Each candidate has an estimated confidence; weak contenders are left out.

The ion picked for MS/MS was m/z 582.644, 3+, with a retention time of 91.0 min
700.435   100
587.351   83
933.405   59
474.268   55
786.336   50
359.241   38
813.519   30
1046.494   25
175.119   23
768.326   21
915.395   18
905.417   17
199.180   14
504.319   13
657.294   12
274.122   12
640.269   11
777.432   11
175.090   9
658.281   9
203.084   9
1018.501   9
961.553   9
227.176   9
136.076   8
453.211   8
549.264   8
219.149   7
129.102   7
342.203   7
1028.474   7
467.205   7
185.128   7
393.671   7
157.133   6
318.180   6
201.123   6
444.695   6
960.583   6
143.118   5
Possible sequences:
1. EAARDDQFLLLDLAR, firm
Monoisotopic mass: 1744.9108 Da | Bonds covered: 8 of 14 | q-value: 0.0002 | Protein: Chaperone protein HtpG (htpG, A0A3G8M6X8) | Precursor neutral mass: 1744.910 Da | Stretches of unproven order: E1-D6, L13-A14
Marked peaks: y_6 (700.44), y_5 (587.35), b_8 (933.41), y_4 (474.27), b_7 (786.34), y_3 (359.24), y_7 (813.52), b_9 (1046.49), y_1 (175.12), b_7-H2O (768.33), b_8-H2O (915.40), a_8 (905.42), LL-CO internal (199.18), b_6-H2O (640.27), b_6 (658.28), a_9 (1018.50), LL internal (227.18), LLD internal (342.20), b_9-H2O (1028.47), b_8 2+ (467.21), LA internal (185.13), b_7 2+ (393.67), LA-CO internal (157.13), y_8 (960.58)

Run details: Sample: Methylocystis hydrogenophila. Recorded for this sample: strain: SC2; material: cells. Digestion was done with trypsin. Measured on Q Exactive.